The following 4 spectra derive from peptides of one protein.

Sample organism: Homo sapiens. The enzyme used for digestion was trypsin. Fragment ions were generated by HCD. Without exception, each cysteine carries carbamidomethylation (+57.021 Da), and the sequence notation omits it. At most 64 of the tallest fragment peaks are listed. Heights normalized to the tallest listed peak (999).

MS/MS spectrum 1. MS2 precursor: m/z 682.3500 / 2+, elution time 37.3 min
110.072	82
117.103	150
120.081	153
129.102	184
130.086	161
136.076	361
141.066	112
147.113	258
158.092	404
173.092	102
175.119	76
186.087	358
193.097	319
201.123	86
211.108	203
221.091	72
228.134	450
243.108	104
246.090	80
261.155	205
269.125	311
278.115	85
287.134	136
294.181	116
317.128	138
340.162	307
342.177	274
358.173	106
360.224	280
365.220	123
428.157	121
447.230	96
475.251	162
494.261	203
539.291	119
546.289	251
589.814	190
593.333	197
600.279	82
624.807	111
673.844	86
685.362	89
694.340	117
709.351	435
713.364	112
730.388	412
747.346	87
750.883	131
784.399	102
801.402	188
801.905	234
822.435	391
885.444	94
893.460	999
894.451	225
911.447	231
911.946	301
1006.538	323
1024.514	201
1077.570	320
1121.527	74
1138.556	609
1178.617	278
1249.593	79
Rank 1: NATALYHVEAFK
How sure: 90%
Marked peaks: y7 (893.460); y6 (730.388); a2 (158.092); Y immonium (136.076); b2 (186.087); y8 (1006.538); y9 (1077.570); b3-H2O (269.125); b4-H2O (340.162); y10 (1178.617); y1 (147.113); y4 (494.261); y5 (593.333); y10^2 (589.814); y1-H2O (129.102); y1-NH3 (130.086); F immonium (120.081); b3 (287.134); y3 (365.220); y9^2 (539.291); y2 (294.181); y6-NH3 (713.364); b4 (358.173); int AT (173.092); y7^2 (447.230); precursor-NH3^2 (673.844); H immonium (110.072)

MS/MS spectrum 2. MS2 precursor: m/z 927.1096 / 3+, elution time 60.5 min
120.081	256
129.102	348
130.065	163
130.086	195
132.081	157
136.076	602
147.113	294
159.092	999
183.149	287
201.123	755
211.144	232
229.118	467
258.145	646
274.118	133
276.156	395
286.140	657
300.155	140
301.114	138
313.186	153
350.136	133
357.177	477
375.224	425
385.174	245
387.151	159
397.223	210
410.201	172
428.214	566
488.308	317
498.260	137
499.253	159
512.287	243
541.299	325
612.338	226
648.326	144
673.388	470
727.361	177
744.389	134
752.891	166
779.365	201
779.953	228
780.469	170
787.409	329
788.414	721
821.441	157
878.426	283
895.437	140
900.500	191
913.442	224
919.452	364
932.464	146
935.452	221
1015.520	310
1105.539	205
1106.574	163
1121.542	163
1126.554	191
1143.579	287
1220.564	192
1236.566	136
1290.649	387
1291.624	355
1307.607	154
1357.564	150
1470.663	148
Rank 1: DLGAALADWPLWYADWM[+15.9949]DGQLVEK
How sure: 99%
Marked peaks: W immonium (159.092); a2 (201.123); y7 (788.414); b3 (286.140); a3 (258.145); Y immonium (136.076); b5 (428.214); b4 (357.177); y6 (673.388); b2 (229.118); y3 (375.224); y2 (276.156); y1-H2O (129.102); b6 (541.299); y4 (488.308); y1 (147.113); int PL-CO (183.149); int PL (211.144); b7 (612.338); b9 (913.442); y8 (935.452); int WPL (397.223); y1-NH3 (130.086); b8 (727.361); b5-H2O (410.201); y9 (1121.542); y11 (1307.607); int LGAA (313.186); y12 (1470.663); b9-H2O (895.437); int LAD (300.155); int DGQ (301.114); y10 (1236.566); int YAD (350.136)

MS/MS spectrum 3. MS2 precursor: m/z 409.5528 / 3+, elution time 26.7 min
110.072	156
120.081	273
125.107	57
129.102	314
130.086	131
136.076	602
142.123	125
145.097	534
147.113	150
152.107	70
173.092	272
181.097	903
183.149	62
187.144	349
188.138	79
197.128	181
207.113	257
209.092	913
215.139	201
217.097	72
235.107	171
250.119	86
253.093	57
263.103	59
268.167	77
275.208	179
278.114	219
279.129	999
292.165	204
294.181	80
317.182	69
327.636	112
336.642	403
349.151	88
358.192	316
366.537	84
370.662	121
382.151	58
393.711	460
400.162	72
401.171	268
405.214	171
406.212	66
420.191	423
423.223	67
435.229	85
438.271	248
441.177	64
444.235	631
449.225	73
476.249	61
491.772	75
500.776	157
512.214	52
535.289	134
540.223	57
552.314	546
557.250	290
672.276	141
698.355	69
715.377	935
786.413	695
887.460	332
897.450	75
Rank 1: EPLTAYNYKK
How sure: 99%
Marked peaks: y5 (715.377); b2-H2O (209.092); y6 (786.413); y7^2 (444.235); Y immonium (136.076); y4 (552.314); int TA-CO (145.097); y6^2 (393.711); int LT-CO (187.144); y7 (887.460); y5^2 (358.192); y1-H2O (129.102); int TA (173.092); int AY-CO (207.113); y3 (438.271); int YN (278.114); int YK (292.165); int LT (215.139); int LT-H2O (197.128); y2 (275.208); int AY (235.107); y8^2 (500.776); y1 (147.113); y4-NH3 (535.289); y1-NH3 (130.086); int AYN (349.151); int YN-CO (250.119); y7-H2O^2 (435.229); y9^3 (366.537); y8-H2O^2 (491.772); y5-NH3 (698.355); b4-H2O (423.223); int YNY (441.177); int AYNY (512.214)

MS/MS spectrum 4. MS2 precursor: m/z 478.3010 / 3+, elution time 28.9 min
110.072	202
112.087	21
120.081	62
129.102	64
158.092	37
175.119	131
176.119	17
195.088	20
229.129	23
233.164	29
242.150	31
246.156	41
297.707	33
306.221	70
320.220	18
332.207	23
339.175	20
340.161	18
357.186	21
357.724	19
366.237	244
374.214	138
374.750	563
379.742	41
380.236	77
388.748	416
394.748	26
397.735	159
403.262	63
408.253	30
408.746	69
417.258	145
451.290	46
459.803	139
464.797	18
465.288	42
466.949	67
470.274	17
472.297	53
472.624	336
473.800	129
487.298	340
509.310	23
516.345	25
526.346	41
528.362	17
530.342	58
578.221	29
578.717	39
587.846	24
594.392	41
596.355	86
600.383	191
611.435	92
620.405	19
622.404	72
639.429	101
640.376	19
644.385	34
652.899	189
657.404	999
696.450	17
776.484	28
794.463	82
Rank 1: KLRQLHGLLQAR
How sure: 99%
Marked peaks: y6 (657.404); b6^2 (388.748); y4 (487.298); precursor-NH3^3 (472.624); H immonium (110.072); y5 (600.383); y11^2 (652.899); y7^2 (397.735); b7^2 (417.258); y3 (374.214); y1 (175.119); b8^2 (473.800); b5 (639.429); a5 (611.435); y10^2 (596.355); y7 (794.463); b6-NH3^2 (380.236); b5-NH3 (622.404); b7-NH3^2 (408.746); b9^2 (530.342); precursor-H2O^3 (472.297); b8-NH3^2 (465.288); y2 (246.156); b4 (526.346); b6-H2O^2 (379.742); y1-NH3 (158.092); y11-NH3^2 (644.385); int QL (242.150); b7-H2O^2 (408.253); b6 (776.484); y10-NH3^2 (587.846); y2-NH3 (229.129); y3-NH3 (357.186); R-NH3 immonium (112.087); int HG (195.088); y6-NH3 (640.376); b8-H2O^2 (464.797); b5^2 (320.220); y4-NH3 (470.274)

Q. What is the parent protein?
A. Multiple inositol polyphosphate phosphatase 1 (MINPP1, Q9UNW1).

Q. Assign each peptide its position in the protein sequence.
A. KLRQLHGLLQAR (101-112), DLGAALADWPLWYADWMDGQLVEK (126-149), NATALYHVEAFK (242-253), EPLTAYNYKK (388-397).

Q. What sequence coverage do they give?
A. 12% coverage, from 58 of 487 residues.